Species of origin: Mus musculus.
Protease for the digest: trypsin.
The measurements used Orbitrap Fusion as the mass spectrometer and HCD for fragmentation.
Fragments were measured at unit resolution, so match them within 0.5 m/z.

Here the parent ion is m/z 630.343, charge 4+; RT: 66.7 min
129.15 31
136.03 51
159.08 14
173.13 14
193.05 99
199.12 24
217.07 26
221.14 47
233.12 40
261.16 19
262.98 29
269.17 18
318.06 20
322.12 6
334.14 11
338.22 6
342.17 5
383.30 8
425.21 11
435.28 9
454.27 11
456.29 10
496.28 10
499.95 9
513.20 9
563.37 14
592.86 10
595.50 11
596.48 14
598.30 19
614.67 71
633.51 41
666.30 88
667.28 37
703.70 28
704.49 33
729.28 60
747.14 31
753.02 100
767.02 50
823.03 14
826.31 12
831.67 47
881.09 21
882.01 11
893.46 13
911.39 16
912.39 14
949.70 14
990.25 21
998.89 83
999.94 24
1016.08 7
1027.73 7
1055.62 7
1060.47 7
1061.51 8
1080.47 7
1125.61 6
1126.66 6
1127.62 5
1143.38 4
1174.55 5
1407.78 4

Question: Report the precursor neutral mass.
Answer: The calculation (m/z − 1.00728) × 4 returns 2517.343 Da.

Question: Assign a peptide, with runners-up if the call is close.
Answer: GYIWTHVGPTPAITIKETVANHL
P(correct): 99%
Also possible: none found

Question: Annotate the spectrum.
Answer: imm(Y) at 136.03, imm(W) at 159.08, a2 at 193.05, b2 at 221.14, y2 at 269.17, b3 at 334.14, y3 at 383.30, y4 at 454.27, y8(2+) at 456.29, y10(2+) at 563.37, b11-H2O(2+) at 596.48, y18(3+) at 633.51, y13(2+) at 703.70, y20(3+) at 729.28, y21(3+) at 767.02, y16(2+) at 831.67, y17(2+) at 881.09, y8-H2O at 893.46, y8 at 911.39, y18(2+) at 949.70

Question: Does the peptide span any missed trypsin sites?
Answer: Total missed: 1 (after K16).